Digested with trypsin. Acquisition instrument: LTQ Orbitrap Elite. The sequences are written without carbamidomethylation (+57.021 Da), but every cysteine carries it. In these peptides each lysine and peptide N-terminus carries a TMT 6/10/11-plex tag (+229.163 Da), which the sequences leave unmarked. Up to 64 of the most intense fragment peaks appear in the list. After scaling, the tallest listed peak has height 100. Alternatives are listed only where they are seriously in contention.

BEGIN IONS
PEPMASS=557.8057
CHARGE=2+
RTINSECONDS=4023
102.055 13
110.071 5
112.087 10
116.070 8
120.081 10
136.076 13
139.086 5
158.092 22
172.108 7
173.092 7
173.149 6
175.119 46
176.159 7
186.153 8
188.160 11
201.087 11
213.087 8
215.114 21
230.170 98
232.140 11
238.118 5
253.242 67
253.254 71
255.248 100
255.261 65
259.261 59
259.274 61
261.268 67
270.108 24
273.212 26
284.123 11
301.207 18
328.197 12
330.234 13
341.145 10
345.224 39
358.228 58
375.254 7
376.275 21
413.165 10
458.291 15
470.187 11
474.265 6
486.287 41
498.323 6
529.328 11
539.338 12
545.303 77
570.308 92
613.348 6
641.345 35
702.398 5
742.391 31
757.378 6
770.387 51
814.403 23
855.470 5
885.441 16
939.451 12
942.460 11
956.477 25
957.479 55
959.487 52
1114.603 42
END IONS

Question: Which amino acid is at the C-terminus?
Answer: R = arginine.

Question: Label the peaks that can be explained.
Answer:
102.055 → imm(E)
112.087 → imm(R-NH3)
158.092 → y1-NH3
175.119 → y1
215.114 → y2-NH3
230.170 → tag ion
232.140 → y2
270.108 → int(GPD)
273.212 → a1
284.123 → int(PDA)
301.207 → b1
328.197 → y3-NH3
330.234 → a2
341.145 → int(GPDA)
345.224 → y3
358.228 → b2
413.165 → int(PDAE)
474.265 → y4
545.303 → y5
570.308 → b4
613.348 → a5
641.345 → b5
742.391 → a6
757.378 → y7
770.387 → b6
814.403 → y8
1114.603 → prec

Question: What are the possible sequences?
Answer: AGPDAELGR [0.99]